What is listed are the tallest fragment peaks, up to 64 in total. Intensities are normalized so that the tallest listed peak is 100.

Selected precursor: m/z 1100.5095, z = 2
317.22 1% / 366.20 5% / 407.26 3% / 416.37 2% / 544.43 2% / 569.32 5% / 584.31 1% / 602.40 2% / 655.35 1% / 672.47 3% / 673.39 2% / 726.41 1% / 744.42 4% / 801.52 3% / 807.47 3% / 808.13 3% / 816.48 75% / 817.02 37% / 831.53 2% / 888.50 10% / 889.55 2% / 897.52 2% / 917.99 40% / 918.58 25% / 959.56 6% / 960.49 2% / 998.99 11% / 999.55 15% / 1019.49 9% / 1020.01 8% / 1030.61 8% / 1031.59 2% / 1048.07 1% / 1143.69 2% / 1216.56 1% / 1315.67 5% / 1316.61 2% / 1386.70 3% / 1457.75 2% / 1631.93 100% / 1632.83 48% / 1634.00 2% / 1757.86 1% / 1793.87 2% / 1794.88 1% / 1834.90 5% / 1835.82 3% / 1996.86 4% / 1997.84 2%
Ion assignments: y_6 at 602.40, y_8 at 744.42, y_9 at 831.53, y_10 at 918.58
Best hit: [-17.0265]-QSPTRGMGPC[+57.0215]NLSSAAGPTAEK, probable, 90%
Mods: cyclisation to pyroglutamate on the N-terminus and carbamidomethylation on C10
Formula: C89H146N28O33S2
Monoisotopic mass: 2199.0049 Da
Share of listed intensity explained: 7%
Backbone bonds with an ion: 4 of 21
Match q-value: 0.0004
Neutral mass: 2199.004 Da
Order taken from the database: Q1-L12, G17-K22

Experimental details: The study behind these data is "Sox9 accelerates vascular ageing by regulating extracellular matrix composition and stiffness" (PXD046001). Organism: Homo sapiens. Experimental condition: strain: primary aortic vascular smooth muscle cells; material: decellularized extracellular matrix; genotype: control; treatment: EGFP control adenovirus; cell state: young (early passage). The digestion used trypsin. Mass spectrometer used: Orbitrap Fusion Lumos. Low-resolution MS/MS; allow 0.5 m/z on fragment masses.